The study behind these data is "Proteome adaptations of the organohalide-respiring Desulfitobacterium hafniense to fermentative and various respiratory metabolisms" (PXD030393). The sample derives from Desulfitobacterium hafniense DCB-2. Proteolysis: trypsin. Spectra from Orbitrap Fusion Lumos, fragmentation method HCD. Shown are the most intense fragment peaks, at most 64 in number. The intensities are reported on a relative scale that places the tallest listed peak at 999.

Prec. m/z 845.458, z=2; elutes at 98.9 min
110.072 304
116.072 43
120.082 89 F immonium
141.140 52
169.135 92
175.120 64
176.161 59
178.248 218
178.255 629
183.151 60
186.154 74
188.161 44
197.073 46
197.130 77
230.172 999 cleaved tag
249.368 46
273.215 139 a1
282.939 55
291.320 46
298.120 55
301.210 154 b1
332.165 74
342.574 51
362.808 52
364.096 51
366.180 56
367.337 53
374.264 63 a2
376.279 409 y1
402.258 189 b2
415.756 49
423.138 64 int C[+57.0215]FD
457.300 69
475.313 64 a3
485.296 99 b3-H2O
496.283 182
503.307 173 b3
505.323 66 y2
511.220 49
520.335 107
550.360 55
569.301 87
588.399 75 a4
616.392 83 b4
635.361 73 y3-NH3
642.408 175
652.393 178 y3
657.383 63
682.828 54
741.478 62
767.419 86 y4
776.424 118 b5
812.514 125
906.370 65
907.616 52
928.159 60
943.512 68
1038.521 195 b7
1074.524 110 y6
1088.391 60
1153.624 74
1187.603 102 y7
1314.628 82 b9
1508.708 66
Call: [+229.1629]-ATTLC[+57.0215]FDFEK[+229.1629]
Est. probability: 0.99
Runners-up: none in contention
Chemical formula: C71[13C]8H122N14[15N]2O22S
Matched intensity: 49%
From protein: Methyltransferase type 12 (Dhaf_1649, B8FPH0)
Residues: 88-97
Protein's organism: Desulfitobacterium hafniense
Neutral mass: 1688.901 Da
Residues the ladder does not order: none